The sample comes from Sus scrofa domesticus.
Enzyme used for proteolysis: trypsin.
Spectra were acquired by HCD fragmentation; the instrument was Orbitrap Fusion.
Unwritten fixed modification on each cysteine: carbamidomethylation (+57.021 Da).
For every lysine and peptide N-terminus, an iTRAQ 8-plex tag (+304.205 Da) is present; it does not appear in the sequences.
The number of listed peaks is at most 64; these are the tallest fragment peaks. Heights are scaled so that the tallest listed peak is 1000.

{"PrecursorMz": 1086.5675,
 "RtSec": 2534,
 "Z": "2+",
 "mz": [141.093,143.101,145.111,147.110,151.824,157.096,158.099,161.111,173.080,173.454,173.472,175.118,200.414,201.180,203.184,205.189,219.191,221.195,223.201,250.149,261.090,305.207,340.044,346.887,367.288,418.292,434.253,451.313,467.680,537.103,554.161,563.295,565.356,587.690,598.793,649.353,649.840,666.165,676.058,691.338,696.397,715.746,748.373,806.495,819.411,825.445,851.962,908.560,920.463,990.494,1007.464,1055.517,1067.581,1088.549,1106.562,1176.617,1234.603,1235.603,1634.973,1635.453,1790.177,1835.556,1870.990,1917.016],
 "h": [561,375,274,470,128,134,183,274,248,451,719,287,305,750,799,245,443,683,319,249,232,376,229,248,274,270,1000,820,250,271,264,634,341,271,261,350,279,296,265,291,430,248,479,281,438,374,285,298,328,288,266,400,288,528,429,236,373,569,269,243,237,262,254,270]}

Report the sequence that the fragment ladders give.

The precursor, m/z 1086.5675 with charge state 2+, has neutral mass 2171.120 Da.

With water plus a proton (19.018) as the starting point, the y ladder from the C-terminus reads:
y1 451.313: +432.295 = K(+304.21)
y2 565.356: +114.043 = N
y3 696.397: +131.041 = M
y4 825.445: +129.048 = E
Whole peptide (MH+) minus the last y ion: 1346.68 = a stretch that the mass alone does not identify

b series read N-terminus first; origin at a proton (1.007):
b1 434.253: +433.246 = E with the terminal +304.21
b2 563.295: +129.042 = E
b(n) 748.373: +185.078 = a gap (could be A + N, or G + Q, in either order)
b(n) 819.411: +71.038 = A
b(n) 920.463: +101.052 = T
b(n) 1106.562: +186.099 = a gap (could be W, or S + V, in either order)
b(n) 1234.603: +128.041 = Q

Between the cleavages of b 1234.603 and y 825.445, by the precursor mass: 113.09 = L/I

Partial sequence: EE<gap 185.078>AT<gap 186.099>QLEMNK. Mass does not tell L from I, so L stands for either.

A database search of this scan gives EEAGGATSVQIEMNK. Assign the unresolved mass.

185.078 = AGG (calculated 185.080)
186.099 = SV (calculated 186.100)
The peptide's calculated mass is 2171.135 Da.

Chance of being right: 0.99
Peak assignments: b1 (434.253); y1 (451.313); b2 (563.295); y2 (565.356); y3 (696.397); b5 (748.373); b6 (819.411); y4 (825.445); b7 (920.463); b9-H2O (1088.549); b9 (1106.562); b10 (1234.603)